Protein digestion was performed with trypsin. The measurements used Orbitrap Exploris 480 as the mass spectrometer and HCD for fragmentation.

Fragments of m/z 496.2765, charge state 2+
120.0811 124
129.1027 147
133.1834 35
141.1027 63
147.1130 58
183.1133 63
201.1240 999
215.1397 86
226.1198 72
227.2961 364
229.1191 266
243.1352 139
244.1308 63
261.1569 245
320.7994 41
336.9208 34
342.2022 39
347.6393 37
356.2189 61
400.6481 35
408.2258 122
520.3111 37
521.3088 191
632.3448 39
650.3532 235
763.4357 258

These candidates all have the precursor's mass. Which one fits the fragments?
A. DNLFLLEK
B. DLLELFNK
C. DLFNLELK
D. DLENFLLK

Choose B, DLLELFNK. Ion matches (b and y): 1 for A, 8 for B, 3 for C and 3 for D.

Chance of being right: 99%
Fragment ions: 120.0811: imm(F), 129.1027: y1-H2O, 147.1130: y1, 201.1240: a2, 215.1397: int. LE-CO, 229.1191: b2, 243.1352: int. LE, 244.1308: y2-NH3, 261.1569: y2, 342.2022: b3, 356.2189: int. LLE, 408.2258: y3, 521.3088: y4, 632.3448: y5-H2O, 650.3532: y5, 763.4357: y6